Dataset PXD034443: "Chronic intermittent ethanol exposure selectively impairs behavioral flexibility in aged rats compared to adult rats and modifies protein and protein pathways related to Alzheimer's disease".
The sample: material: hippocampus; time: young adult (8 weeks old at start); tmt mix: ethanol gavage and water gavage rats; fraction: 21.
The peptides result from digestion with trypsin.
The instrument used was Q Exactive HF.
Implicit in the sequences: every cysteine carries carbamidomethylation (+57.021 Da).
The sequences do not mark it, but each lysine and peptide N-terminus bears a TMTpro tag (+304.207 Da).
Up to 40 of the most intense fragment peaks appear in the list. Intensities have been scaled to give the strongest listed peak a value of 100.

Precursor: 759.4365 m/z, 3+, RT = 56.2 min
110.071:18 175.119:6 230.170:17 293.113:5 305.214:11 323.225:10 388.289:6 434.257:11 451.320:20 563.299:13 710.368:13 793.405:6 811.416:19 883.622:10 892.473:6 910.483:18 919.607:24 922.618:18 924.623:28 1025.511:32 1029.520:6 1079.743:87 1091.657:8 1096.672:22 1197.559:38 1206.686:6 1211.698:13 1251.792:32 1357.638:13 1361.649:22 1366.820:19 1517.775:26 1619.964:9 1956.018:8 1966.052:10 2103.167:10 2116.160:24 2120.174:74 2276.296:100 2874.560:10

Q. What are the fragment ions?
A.
| m/z | ion |
|---|---|
| 451.320 | y1 +K |
| 883.622 | y2 +K |
| 1079.743 | y4 +PV |
| 1251.792 | y6 +GD |
| 1366.820 | y7 +N(deam) |
| 434.257 | b1 +E |
| 563.299 | b2 +E |
| 710.368 | b3 +F |
| 811.416 | b4 +T |
| 910.483 | b5 +V |
| 1025.511 | b6 +N(deam) |
| 1197.559 | b8 +GD |
| 793.405 | b4-18 |
| 892.473 | b5-18 |
| 2276.296 | precursor |
| 305.214 | tag ion |

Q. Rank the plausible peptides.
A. EEFTVN(deam)GDPVKK
Certainty: high
Not ruled out: none in contention